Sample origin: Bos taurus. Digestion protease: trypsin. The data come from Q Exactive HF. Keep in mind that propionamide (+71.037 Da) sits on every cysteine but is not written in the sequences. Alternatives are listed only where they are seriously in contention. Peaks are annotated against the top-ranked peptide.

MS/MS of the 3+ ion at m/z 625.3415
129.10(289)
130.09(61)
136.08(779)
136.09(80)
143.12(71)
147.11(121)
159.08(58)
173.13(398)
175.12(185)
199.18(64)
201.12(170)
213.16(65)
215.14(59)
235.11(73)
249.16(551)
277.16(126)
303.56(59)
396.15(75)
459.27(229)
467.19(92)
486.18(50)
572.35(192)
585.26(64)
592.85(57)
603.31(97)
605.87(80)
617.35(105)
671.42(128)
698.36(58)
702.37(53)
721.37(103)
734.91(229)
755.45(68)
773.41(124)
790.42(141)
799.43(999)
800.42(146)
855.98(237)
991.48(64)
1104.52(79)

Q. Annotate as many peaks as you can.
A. 175.12 (y1 +R), 459.27 (y4 +GIN), 572.35 (y5 +L), 671.42 (y6 +V), 605.87 (y11++), 734.91 (y13++ +EE), 799.43 (y14++ +E), 855.98 (y15++ +L), 277.16 (b2 +YL), 249.16 (a2), 213.16 (int(IV)), 136.08 (imm Y)

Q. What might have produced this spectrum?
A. YLEEENRGIVVLGINR
Reliability: 99%
Also possible: none in contention